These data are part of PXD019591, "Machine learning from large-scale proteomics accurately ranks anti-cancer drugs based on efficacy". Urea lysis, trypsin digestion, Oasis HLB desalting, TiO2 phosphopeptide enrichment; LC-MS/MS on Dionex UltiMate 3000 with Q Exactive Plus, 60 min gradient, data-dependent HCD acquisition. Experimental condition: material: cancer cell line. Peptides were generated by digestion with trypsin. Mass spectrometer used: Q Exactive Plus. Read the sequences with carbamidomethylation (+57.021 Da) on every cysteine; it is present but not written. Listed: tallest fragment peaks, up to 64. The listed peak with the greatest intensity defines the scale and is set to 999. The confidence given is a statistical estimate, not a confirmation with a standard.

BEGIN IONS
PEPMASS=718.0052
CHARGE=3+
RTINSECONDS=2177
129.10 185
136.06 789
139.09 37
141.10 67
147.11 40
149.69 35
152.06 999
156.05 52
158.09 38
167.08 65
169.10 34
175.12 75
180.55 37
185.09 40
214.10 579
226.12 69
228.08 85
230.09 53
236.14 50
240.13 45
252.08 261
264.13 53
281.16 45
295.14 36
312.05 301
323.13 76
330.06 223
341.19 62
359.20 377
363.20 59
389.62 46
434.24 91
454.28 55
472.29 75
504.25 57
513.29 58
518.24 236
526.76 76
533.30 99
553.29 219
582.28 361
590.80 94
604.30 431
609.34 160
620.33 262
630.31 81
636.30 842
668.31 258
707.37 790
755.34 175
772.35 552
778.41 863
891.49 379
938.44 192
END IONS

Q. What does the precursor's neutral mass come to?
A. 2150.994 Da. Working: subtract the proton mass 1.00728 from the m/z, then multiply by 3.

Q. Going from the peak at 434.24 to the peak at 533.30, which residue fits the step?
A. Spacing 99.06 -> valine (V), residue mass 99.07.

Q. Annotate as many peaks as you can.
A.
- 175.12: y1
- 363.20: y3
- 434.24: y4
- 533.30: y5
- 620.33: y6
- 707.37: y7
- 778.41: y8
- 891.49: y9
- 772.35: b7
- 158.09: y1-NH3
- 938.44: b9-H3PO4
- 518.24: b10-H3PO4++
- 582.28: b11-H3PO4++

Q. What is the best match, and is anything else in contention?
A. KANNSQEPS[Phospho]PQLASSVASTR
Probability correct: 99%

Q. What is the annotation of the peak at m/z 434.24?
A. Ion: y4. m/z: 434.24. Corresponds to the last 4 residues (ASTR), charge 1+.

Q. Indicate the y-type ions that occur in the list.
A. y1, y3, y4, y5, y6, y7, y8 and y9.

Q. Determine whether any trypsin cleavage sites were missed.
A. It contains 1, located after K1.